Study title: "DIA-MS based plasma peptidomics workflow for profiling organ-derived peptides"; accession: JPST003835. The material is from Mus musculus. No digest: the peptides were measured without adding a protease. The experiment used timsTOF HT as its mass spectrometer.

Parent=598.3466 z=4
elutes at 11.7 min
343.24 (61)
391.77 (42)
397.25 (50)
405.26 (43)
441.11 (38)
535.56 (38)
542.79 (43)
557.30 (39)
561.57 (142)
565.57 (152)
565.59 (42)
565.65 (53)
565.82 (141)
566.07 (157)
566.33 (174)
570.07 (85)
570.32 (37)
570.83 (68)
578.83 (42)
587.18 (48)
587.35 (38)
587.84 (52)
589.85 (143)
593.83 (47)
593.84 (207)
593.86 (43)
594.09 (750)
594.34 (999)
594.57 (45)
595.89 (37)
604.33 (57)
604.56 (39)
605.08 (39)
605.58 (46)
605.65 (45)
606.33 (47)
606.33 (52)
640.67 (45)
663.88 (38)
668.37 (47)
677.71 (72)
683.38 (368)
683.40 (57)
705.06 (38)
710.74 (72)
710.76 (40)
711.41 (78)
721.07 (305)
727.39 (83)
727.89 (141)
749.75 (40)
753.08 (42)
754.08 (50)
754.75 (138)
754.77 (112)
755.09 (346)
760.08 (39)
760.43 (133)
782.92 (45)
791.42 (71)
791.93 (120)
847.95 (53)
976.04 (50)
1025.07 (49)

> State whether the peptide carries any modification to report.
The answer is no.

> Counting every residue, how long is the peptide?
Length: 20 residues.

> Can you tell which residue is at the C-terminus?
Residue: leucine or isoleucine (L/I).

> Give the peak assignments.
y10^2 (606.33) | y12^2 +EL (727.39) | y13^2 +Q (791.42) | y14^2 +I (847.95) | y14^3 (565.65) | y16^2 +QK (976.04) | y17^3 +P (683.38) | y18^3 +L (721.07) | y19^3 +T (754.75) | b3 +KTL (343.24) | b7^2 (405.26) | b15^3 (570.32) | b18^3 +RHK (710.74) | y13-NH3^2 (782.92) | precursor-H2O^4 (593.84) | precursor-NH3^4 (594.09) | precursor-NH3^4 M+1 (594.34) | y12^2 M+1 (727.89) | y19^3 M+1 (755.09) | y13^2 M+1 (791.93)

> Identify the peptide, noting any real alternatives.
KTLPQKIQELKGSQERHKEL
P(correct): 0.99
Could also be: none close

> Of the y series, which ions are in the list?
y10, y12, y13, y14, y16, y17, y18 and y19.

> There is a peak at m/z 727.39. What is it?
Ion: y12^2. m/z: 727.39. Corresponds to the last 12 residues (ELKGSQERHKEL), charge 2+.

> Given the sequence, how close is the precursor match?
Error +5.5 ppm vs. calculated m/z 598.3433.

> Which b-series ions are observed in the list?
b3, b7, b15 and b18.